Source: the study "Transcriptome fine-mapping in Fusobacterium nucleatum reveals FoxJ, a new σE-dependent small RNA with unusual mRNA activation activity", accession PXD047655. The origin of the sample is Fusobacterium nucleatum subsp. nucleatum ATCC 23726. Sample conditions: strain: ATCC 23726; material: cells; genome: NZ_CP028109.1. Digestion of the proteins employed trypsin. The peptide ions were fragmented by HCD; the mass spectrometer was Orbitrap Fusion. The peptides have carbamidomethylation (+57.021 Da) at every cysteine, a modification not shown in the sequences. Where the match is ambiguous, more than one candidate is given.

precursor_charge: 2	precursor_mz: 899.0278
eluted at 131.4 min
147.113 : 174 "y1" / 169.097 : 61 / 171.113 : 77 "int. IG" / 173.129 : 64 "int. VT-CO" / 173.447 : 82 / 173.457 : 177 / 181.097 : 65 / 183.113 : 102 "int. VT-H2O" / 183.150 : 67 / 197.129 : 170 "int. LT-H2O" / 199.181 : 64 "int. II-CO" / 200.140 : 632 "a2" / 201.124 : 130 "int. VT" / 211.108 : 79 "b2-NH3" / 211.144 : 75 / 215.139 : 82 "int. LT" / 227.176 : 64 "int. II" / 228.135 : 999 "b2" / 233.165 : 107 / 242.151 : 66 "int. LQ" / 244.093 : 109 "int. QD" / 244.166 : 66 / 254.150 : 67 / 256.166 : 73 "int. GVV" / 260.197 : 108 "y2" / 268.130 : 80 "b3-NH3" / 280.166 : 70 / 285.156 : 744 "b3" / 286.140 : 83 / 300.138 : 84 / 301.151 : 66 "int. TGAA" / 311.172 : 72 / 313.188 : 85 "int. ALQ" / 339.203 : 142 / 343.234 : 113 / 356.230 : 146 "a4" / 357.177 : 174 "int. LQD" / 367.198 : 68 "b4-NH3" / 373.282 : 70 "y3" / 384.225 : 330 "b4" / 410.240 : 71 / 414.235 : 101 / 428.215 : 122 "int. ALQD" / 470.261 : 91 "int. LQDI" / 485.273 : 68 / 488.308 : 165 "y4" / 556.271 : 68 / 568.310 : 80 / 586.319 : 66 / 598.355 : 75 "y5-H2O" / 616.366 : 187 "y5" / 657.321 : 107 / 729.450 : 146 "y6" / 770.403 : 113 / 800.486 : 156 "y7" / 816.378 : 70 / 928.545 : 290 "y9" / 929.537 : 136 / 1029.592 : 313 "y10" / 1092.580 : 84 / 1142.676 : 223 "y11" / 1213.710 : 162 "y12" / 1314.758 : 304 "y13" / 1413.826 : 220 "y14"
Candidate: NIGVVTALTGAALQDIIK
Assignment confidence: 99%
Chemical formula: C80H141N21O25
Intensity explained: 76%
Bond coverage: 15 of 17
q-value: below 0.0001
Residues whose order the peaks leave open: N1-I2, G10-A11